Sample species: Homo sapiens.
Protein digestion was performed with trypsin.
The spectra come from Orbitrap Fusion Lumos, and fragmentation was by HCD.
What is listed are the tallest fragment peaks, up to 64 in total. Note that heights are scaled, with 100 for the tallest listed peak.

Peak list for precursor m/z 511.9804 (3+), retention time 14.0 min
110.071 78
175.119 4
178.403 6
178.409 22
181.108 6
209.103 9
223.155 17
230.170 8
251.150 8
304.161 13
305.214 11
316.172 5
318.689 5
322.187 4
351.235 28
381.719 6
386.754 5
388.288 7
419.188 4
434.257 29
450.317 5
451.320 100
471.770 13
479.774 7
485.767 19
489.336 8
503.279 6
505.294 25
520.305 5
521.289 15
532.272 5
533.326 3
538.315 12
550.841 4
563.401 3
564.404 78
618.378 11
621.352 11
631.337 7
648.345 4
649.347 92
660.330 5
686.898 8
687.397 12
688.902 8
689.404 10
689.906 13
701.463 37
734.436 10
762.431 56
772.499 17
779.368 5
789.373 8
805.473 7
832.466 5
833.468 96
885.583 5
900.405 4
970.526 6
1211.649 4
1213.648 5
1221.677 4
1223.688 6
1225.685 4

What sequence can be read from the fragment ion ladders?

With m/z 511.9804 and charge 3+, the precursor has a neutral mass of 1532.919 Da.

From the C-terminus, the y series, with water plus one proton (19.018) as its origin:
y1 451.320: +432.302 = K(+304.21)
y2 564.404: +113.084 = L/I
y3 701.463: +137.059 = H
y4 772.499: +71.036 = A
y5 885.583: +113.084 = L/I
From the last y ion up to MH+: 648.34 = a gap, left open

Starting from a proton (1.007), the b series reads from the N-terminus:
b1 434.257: +433.250 = E with the terminal +304.21
b2 521.289: +87.032 = S
b3 649.347: +128.058 = Q
b4 762.431: +113.084 = L/I
b5 833.468: +71.037 = A
b6 970.526: +137.058 = H
Interval from the last b ion to the full peptide (MH+ less H2O): 545.39 = a gap that fits K(+304.21) + L/I (order open)

The matched peptide is [+304.2071]-ESQLAHIK[+304.2071], calculated mass 1532.917 Da. These steps cannot tell L from I.

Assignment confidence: very strong, 99%
Fragment matches: y1 451.320; b5 833.468; b3 649.347; Imm-H 110.071; y2 564.404; b4 762.431; y3 701.463; b1 434.257; y3^2 351.235; b6^2 485.767; y4 772.499; internal HI-28 223.155; b2 521.289; cleaved tag 305.214; a3 621.352; a4 734.436; internal AH 209.103; internal HI 251.150; b3-18 631.337; a5 805.473; b6 970.526; internal AH-28 181.108; b2-18 503.279; y4^2 386.754; y5 885.583; internal LAH 322.187; y7^2 550.841